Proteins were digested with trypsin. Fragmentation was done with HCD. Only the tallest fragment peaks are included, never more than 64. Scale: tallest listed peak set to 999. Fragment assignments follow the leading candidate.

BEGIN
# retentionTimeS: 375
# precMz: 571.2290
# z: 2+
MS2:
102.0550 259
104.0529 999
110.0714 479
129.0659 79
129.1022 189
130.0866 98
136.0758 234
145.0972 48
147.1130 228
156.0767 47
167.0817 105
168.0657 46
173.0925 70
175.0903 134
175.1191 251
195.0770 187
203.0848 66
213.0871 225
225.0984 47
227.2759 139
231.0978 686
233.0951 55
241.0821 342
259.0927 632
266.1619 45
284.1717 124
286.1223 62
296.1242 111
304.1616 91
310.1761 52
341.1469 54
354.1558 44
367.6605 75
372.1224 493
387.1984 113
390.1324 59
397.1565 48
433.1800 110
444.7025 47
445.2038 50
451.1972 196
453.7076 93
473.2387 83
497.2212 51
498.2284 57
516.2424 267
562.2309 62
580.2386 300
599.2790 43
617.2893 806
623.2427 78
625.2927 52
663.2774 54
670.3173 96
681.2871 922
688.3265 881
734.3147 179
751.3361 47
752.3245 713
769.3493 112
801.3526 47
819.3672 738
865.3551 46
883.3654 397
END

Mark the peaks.
- 175.12: y1
- 304.16: y2
- 451.20: y3
- 580.24: y4
- 681.29: y5
- 341.15: y5(2+)
- 752.32: y6
- 883.37: y7
- 259.09: b2
- 390.13: b3
- 387.20: y3-CH4SO
- 516.24: y4-CH4SO
- 562.23: y4-H2O
- 617.29: y5-CH4SO
- 663.28: y5-H2O
- 688.33: y6-CH4SO
- 734.31: y6-H2O
- 367.66: y6-H2O(2+)
- 819.37: y7-CH4SO
- 865.36: y7-H2O
- 241.08: b2-H2O
- 372.12: b3-H2O
- 102.06: a1
- 231.10: a2
- 145.10: internal-AT-CO
- 173.09: internal-AT
- 175.09: internal-MA-CO
- 203.08: internal-MA
- 104.05: immonium M

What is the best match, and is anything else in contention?
EEMATEM[+15.9949]ER 0.99

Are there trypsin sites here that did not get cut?
No.

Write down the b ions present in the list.
b2 and b3.